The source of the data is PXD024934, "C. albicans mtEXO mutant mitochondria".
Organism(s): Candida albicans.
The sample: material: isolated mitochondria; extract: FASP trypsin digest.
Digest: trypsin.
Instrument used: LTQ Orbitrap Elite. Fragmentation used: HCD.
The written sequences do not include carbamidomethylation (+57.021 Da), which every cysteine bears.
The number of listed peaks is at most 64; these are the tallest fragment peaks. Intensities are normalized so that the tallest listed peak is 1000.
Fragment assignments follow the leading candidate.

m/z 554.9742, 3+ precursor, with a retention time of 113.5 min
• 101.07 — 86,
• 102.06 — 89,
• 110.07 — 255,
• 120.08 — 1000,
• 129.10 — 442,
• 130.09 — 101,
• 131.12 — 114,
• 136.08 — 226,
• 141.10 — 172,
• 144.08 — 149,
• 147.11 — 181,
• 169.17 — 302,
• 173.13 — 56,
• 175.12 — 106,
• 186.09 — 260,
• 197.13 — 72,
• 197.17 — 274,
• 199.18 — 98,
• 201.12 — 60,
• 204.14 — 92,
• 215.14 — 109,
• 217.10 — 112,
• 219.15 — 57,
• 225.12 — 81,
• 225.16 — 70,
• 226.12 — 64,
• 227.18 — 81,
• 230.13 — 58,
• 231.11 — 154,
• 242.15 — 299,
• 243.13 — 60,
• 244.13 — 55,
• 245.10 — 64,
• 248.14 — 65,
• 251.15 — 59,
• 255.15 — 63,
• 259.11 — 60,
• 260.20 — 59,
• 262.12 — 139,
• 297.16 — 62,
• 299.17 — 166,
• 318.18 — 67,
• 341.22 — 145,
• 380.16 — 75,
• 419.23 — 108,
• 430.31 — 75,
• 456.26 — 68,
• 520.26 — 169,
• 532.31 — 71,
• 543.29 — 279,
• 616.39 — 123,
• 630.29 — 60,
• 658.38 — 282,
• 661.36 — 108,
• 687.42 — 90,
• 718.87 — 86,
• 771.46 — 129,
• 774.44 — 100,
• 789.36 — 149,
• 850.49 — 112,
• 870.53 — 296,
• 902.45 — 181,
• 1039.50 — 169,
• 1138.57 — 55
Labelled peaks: a1+ (101.07); immonium E (102.06); immonium F (120.08); y1-H2O+ (129.10); y1-NH3+ (130.09); y1+ (147.11); y2+ (204.14); a2+ (248.14); b2-NH3+ (259.11); y3+ (318.18); y4+ (419.23); y5+ (532.31); b6-H2O+ (630.29); y6+ (661.36); y7+ (774.44)
Top candidate: QFGSLDKLIEITNGK
Confidence: confident
Formula: C74H123N19O24; Explained intensity: 29%; Backbone bonds with an ion: 7 of 14; Measured neutral mass: 1661.901 Da